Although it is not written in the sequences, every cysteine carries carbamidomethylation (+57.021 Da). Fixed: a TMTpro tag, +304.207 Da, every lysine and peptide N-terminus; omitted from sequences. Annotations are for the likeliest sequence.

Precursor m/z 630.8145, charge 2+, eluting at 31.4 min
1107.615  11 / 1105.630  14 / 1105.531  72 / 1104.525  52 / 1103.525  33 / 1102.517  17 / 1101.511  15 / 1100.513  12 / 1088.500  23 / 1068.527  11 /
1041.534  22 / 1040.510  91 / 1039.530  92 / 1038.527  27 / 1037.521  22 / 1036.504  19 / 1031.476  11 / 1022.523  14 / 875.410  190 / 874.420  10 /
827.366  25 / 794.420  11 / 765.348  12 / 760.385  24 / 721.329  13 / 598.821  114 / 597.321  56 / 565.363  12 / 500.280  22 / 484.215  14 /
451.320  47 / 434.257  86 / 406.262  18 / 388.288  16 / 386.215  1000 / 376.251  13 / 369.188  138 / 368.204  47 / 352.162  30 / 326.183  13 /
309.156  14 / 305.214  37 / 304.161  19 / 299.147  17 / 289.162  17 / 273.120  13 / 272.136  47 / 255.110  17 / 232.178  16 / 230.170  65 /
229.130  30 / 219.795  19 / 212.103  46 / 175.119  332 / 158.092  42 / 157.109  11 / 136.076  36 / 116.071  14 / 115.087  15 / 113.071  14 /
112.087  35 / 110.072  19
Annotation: 175.119 y1; 289.162 y2; 386.215 y3; 827.366 y6; 434.257 b1; 597.321 b2; 760.385 b3; 875.410 b4; 157.109 y1-H2O; 158.092 y1-NH3; 272.136 y2-NH3; 368.204 y3-H2O; 369.188 y3-NH3; 484.215 y4-NH3; 406.262 a1; 212.103 int. PN; 112.087 immonium R-NH3; 136.076 immonium Y; 305.214 intact tag
Top hit: EYYDPNR
Match probability: 0.99
Alternative assignments: nothing close
Mods: only the fixed ones
Elemental formula: C50[13C]7H82N12[15N]2O18
Theoretical neutral mass: 1259.6107 Da
Explained intensity: 66%
Bonds covered: 6 of 6
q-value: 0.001
Precursor neutral mass: 1259.614 Da
Order not fixed by the main ion series: none

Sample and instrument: Sample origin: Arabidopsis thaliana. Experimental condition: material: seedlings; medium: MS solid medium. Cleaved with trypsin. Recorded with HCD fragmentation (instrument: Q Exactive HF).